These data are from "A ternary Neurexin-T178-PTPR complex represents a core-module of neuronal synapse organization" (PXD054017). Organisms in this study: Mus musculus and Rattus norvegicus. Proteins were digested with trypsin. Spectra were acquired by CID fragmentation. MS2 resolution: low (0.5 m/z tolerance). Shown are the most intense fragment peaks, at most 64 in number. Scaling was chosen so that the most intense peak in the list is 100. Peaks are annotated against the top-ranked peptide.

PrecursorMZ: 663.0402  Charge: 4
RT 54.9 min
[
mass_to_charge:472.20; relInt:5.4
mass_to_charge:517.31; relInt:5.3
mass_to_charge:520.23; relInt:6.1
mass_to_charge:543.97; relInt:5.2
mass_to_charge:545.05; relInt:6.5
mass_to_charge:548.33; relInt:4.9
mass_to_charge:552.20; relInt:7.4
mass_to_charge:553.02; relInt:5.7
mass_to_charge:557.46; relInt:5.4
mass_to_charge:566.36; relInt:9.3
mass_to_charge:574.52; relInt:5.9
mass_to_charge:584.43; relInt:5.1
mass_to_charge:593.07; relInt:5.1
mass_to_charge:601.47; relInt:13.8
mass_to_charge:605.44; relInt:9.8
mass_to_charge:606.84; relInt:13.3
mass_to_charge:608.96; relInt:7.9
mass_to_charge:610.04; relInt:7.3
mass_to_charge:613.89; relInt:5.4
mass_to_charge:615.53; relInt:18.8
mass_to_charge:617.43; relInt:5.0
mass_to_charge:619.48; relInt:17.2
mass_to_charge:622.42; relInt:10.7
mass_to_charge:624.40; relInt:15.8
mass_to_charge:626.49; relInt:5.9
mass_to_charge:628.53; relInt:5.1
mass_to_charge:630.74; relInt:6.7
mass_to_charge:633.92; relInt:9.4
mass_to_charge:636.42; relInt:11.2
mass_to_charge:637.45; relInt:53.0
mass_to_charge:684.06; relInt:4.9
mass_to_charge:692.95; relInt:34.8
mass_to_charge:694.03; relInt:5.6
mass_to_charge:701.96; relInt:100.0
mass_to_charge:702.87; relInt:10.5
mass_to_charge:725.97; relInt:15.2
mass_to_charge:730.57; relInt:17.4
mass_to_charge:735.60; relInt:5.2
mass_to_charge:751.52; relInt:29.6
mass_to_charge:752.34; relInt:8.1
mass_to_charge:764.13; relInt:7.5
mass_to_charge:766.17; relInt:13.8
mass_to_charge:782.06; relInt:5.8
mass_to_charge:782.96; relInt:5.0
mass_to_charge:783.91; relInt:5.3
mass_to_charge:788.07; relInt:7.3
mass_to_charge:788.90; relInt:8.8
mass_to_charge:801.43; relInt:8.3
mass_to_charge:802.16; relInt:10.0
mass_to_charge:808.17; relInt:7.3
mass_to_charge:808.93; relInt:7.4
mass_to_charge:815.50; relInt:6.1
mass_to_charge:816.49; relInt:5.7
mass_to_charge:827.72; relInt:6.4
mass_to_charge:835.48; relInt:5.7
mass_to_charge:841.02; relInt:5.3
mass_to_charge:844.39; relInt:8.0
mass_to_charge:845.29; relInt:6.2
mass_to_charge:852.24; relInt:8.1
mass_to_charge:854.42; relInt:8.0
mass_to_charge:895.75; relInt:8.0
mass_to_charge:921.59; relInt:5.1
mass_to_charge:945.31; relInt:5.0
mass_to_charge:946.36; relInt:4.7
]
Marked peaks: y12++ (637.45) | y13++ +E (701.96) | y14++ +V (751.52) | y20+++ (730.57) | b5 (548.33) | b11++ (624.40) | y13-H2O++ (692.95)
What it could be:
#1 GKDC(+57.02)SQEDNNVEGLAHLM(+15.99)MGDQGK, probability 50%
#2 GKDC(+57.02)SQEDNNVEGLAHLMM(+15.99)GDQGK, probability 45%
Precursor neutral mass: 2648.132 Da